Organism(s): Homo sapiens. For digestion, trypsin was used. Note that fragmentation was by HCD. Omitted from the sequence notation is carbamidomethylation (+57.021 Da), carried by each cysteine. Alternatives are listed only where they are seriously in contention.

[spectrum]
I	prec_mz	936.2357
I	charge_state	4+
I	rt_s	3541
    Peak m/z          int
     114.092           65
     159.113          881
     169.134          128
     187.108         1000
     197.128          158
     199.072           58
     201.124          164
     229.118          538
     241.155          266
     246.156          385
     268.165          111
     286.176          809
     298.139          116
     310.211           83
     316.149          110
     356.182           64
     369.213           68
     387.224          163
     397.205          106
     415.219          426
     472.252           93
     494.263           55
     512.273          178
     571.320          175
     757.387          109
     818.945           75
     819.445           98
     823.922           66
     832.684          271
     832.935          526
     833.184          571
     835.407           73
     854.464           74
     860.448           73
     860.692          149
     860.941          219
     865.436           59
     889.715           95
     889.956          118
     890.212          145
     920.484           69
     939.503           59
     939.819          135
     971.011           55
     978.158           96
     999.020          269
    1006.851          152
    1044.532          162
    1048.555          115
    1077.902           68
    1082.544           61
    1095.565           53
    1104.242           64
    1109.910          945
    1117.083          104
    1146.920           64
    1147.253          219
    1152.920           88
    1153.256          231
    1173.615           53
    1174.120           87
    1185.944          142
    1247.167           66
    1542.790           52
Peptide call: SVVEPVLSDWHFLHVGTMAWVRIPVEGEVPEAR
Chance of being right: 0.99
Alternative assignments: nothing close
PTMs: none
Formula: C172H261N45O47S
Cleavages seen: 18 of 32
Species: Homo sapiens
Stretches of unproven order: S1-V2, S8-H11, G16-M18, W20-I23, P24-E26, G27-E28, P30-E31, A32-R33
Peak annotations: y2 at 246.156, y4 at 472.252, y5 at 571.320, y7 at 757.387, y10 at 1082.544, y14++ at 818.945, y15++ at 854.464, y18++ at 999.020, y19++ at 1048.555, y20++ at 1117.083, y21++ at 1173.615, y22++ at 1247.167, y26+++ at 1006.851, y27+++ at 1044.532, y29+++ at 1109.910, y30+++ at 1152.920, y31+++ at 1185.944, y31++++ at 889.715, b2 at 187.108, b3 at 286.176, b4 at 415.219, b5 at 512.273, b14++ at 823.922, b3-H2O at 268.165, b4-H2O at 397.205, b5-H2O at 494.263, a2 at 159.113, a4 at 387.224, PV-CO internal at 169.134, PV internal at 197.128, LS internal at 201.124, VE internal at 229.118, PEA internal at 298.139, PVL internal at 310.211, LSD internal at 316.149, y14++ iso1 at 819.445, y30+++ iso1 at 1153.256, y21++ iso1 at 1174.120